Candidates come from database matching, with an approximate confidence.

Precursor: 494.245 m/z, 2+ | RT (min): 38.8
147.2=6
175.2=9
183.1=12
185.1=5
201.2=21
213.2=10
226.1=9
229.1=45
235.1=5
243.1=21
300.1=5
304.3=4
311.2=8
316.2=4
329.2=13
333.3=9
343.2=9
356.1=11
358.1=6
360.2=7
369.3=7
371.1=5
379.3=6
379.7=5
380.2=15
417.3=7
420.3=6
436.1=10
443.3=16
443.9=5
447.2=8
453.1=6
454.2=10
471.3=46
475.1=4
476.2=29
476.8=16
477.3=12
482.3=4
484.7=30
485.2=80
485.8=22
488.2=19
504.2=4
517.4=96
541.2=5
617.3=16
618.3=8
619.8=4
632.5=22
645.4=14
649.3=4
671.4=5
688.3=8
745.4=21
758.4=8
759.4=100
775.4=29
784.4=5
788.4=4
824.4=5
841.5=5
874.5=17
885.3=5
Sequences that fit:
  LDNQPSWK [firm, 99%]
PTMs: none
Elemental formula: C44H66N12O14
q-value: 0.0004
Organism: Prymnesium parvum
Observed mass: 986.475 Da
Residues the ladder does not order: none
Fragment matches:
147.2=6 y1
175.2=9 n/a
183.1=12 n/a
185.1=5 n/a
201.2=21 a2
213.2=10 n/a
226.1=9 n/a
229.1=45 b2
235.1=5 n/a
243.1=21 n/a
300.1=5 n/a
304.3=4 n/a
311.2=8 n/a
316.2=4 y2-NH3
329.2=13 n/a
333.3=9 y2
343.2=9 b3
356.1=11 n/a
358.1=6 n/a
360.2=7 n/a
369.3=7 n/a
371.1=5 n/a
379.3=6 n/a
379.7=5 n/a
380.2=15 y6²⁺
417.3=7 n/a
420.3=6 y3
436.1=10 n/a
443.3=16 a4
443.9=5 n/a
447.2=8 n/a
453.1=6 n/a
454.2=10 b4-NH3
471.3=46 b4
475.1=4 n/a
476.2=29 n/a
476.8=16 n/a
477.3=12 n/a
482.3=4 n/a
484.7=30 n/a
485.2=80 p-H2O²⁺
485.8=22 n/a
488.2=19 n/a
504.2=4 n/a
517.4=96 y4
541.2=5 n/a
617.3=16 n/a
618.3=8 n/a
619.8=4 n/a
632.5=22 n/a
645.4=14 y5
649.3=4 n/a
671.4=5 n/a
688.3=8 n/a
745.4=21 n/a
758.4=8 n/a
759.4=100 y6
775.4=29 n/a
784.4=5 n/a
788.4=4 n/a
824.4=5 b7-NH3
841.5=5 b7
874.5=17 y7
885.3=5 n/a

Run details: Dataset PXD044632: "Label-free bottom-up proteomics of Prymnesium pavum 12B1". The material is from Prymnesium parvum. For digestion, trypsin was used. MS instrument: Orbitrap Fusion | fragmentation: CID. Fragment m/z values are accurate only to about 0.5.